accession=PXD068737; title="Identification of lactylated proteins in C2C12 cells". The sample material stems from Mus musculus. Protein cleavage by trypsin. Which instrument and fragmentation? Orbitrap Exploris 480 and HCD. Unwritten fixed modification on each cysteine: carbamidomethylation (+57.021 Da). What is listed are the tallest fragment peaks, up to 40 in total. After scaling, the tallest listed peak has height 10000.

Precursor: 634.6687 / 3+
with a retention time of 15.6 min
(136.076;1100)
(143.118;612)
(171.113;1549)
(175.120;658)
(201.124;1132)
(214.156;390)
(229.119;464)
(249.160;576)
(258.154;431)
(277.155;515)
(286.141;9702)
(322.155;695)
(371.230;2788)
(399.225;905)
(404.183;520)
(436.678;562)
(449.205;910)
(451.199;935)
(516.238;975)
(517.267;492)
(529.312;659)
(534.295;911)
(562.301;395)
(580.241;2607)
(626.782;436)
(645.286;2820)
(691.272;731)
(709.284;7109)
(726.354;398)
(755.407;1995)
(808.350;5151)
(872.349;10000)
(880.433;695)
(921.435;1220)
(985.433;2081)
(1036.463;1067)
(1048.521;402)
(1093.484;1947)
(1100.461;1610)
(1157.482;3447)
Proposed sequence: NSARPEAPGPAVPEPASVR
Estimated confidence: good
PTMs: none; Elemental formula: C81H132N26O27; Precursor error: +4.6 ppm; Cleavages seen: 6 of 18; Measured neutral mass: 1900.984 Da
Peak identities: y1 at 175.120, y5 at 529.312, b7 at 726.354, y7 at 755.407, b9 at 880.433, b11 at 1048.521